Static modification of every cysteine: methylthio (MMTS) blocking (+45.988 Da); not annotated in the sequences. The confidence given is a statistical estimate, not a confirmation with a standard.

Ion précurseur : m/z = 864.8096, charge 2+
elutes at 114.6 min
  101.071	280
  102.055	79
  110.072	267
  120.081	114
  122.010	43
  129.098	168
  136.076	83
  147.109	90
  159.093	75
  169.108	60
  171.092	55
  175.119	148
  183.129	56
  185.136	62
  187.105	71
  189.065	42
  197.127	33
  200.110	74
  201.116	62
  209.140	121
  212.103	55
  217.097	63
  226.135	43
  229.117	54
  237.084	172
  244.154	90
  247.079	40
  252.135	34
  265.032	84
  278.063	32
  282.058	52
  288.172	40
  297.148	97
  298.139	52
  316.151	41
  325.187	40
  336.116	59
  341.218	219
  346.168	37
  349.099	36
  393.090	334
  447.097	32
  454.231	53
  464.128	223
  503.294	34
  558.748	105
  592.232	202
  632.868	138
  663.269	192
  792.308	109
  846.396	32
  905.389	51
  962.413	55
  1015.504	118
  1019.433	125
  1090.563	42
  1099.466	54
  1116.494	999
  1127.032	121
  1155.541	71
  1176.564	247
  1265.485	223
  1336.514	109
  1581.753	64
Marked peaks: 1116.494 = y11, 393.090 = b3, 101.071 = Q immonium, 1265.485 = y12, 464.128 = b4, 592.232 = y5, 663.269 = y6, 175.119 = y1, 1019.433 = y10, 1336.514 = y13, 792.308 = y7, 558.748 = y11++, 265.032 = b2, 102.055 = E immonium, 962.413 = y9, 212.103 = int PGG, 1099.466 = y11-NH3, 454.231 = int PGGLE, 298.139 = int EAP, 905.389 = y8, 325.187 = int PGGL, 349.099 = int CQA, 278.063 = int CQ, 447.097 = b4-NH3
Likeliest peptide: DCQACPGGLEAPCGNR
Chance of being right: 99%
Monoisotopic mass: 1727.6016 Da | Error: +1.7 ppm | Intensity explained: 52% | Cleavages seen: 11 of 15 | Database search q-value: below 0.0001 | From protein: Stabilin 1 (STAB1, A0A8V1AH50) | Location: 1986-2001 | Taxon: Gallus gallus | Order not fixed by the main ion series: D1-C2, P12-N15

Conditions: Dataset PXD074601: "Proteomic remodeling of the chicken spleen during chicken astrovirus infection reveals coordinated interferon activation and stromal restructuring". The biological material was derived from Gallus gallus. Conditions of this sample: strain: specific-pathogen-free White Leghorn; material: spleen; time: 4 days post-infection. Protease used: trypsin. The peptides were measured on Q Exactive.